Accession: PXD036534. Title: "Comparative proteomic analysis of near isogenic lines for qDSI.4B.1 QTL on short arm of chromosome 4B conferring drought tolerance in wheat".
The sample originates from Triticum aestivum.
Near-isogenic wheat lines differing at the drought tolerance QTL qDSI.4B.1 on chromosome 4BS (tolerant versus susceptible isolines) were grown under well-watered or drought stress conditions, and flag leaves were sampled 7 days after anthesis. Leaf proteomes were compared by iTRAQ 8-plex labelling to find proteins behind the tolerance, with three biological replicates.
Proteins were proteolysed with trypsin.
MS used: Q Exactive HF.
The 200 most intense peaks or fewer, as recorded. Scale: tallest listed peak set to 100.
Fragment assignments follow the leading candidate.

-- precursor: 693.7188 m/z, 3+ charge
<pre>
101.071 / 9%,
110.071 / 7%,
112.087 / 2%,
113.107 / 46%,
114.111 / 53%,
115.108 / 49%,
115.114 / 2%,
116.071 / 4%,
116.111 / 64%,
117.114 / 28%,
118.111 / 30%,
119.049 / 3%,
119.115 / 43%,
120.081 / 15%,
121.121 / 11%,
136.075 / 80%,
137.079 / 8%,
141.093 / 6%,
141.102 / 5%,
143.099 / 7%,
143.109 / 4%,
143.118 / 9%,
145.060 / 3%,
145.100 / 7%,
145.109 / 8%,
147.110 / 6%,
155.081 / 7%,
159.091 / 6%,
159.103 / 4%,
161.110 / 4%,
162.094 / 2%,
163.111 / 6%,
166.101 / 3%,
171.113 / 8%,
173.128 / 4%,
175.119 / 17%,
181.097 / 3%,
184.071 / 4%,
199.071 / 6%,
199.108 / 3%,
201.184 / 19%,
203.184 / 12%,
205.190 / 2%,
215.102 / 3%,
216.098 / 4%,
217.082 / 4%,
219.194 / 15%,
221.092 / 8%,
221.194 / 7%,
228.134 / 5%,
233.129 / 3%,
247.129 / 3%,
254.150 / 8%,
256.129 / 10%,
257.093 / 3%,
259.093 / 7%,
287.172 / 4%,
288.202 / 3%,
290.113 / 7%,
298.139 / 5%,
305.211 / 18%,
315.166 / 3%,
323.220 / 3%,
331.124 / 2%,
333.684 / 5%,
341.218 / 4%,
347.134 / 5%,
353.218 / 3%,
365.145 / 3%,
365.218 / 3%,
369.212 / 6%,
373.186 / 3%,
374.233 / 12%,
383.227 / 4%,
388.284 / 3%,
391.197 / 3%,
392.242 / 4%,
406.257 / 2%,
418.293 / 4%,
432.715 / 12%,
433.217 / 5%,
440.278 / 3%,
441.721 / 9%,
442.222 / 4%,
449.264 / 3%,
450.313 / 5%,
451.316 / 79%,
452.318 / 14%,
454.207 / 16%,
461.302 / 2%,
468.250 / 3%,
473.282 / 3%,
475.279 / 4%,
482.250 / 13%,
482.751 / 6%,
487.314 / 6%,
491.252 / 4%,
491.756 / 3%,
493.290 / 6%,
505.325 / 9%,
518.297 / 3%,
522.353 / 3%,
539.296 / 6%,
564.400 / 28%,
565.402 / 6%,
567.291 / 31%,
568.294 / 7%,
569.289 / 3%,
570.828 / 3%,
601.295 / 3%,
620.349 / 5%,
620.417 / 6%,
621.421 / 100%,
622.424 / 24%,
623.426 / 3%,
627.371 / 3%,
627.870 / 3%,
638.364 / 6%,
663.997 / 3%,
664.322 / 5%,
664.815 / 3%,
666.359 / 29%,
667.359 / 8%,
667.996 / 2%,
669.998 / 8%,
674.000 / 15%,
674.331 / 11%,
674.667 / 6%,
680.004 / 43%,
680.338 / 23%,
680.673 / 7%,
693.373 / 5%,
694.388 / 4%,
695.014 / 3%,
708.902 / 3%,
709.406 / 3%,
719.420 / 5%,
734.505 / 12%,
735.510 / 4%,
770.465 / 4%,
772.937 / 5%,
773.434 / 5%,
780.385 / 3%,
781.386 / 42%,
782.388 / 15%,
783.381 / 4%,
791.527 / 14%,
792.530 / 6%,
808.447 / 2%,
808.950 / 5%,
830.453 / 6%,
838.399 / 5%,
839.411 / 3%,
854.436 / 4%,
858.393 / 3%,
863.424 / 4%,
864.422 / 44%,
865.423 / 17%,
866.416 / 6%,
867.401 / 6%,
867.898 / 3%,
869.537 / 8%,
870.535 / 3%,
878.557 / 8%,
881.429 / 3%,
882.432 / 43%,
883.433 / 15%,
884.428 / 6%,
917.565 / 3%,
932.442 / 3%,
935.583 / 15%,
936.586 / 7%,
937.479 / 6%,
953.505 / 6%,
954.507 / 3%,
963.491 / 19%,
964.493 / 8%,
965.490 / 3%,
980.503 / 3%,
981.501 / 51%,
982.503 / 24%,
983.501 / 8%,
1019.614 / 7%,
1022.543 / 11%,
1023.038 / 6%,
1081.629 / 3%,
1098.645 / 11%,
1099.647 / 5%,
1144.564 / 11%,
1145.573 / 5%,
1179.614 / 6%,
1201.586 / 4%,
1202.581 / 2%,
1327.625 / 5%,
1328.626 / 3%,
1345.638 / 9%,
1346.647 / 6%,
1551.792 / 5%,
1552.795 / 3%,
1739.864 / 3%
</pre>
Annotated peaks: 451.316 y1 +K[iTRAQ8plex], 564.400 y2 +L, 621.421 y3 +G, 734.505 y4 +L, 791.527 y5 +G, 878.557 y6 +S, 935.583 y7 +G, 1098.645 y8 +Y, 454.207 b1 +[iTRAQ8plex]-C[Methylthio], 567.291 b2 +L, 666.359 b3 +V, 781.386 b4 +D, 882.432 b5 +T, 981.501 b6 +V, 1144.564 b7 +Y, 1201.586 b8 +G, 1345.638 b10 +SG, 917.565 y7-H2O, 864.422 b5-H2O, 963.491 b6-H2O, 1327.625 b10-H2O, 539.296 a2, 638.364 a3, 854.436 a5, 953.505 a6, 143.118 int GL-CO, 145.060 int GS, 171.113 int GL, 199.071 int DT-H2O, 215.102 int VD, 217.082 int DT, 221.092 int YG, 228.134 int GLG, 315.166 int GSGL, 341.218 int GLGL, 365.145 int YGSG, 136.075 imm Y, 305.211 intact tag, 113.107 tag reporter, 114.111 tag reporter, 115.108 tag reporter, 115.114 tag reporter, 116.111 tag reporter, 117.114 tag reporter, 118.111 tag reporter, 119.115 tag reporter, 121.121 tag reporter, 137.079 imm Y isotope, 452.318 y1 isotope, 565.402 y2 isotope, 568.294 b2 isotope, 622.424 y3 isotope, 623.426 y3 2nd isotope, 667.359 b3 isotope, 735.510 y4 isotope, 782.388 b4 isotope, 792.530 y5 isotope, 865.423 b5-H2O isotope, 883.433 b5 isotope, 936.586 y7 isotope, 954.507 a6 isotope, 964.493 b6-H2O isotope, 965.490 b6-H2O 2nd isotope, 982.503 b6 isotope, 983.501 b6 2nd isotope, 1099.647 y8 isotope, 1145.573 b7 isotope, 1202.581 b8 isotope, 1328.626 b10-H2O isotope, 1346.647 b10 isotope
Peptide: [iTRAQ8plex]-C[Methylthio]LVDTVYGSGLGLK[iTRAQ8plex], 0.99
Molecular formula: C78[13C]14H155N21[15N]2O26S2
Explained intensity: 63%
Order not fixed by the main ion series: none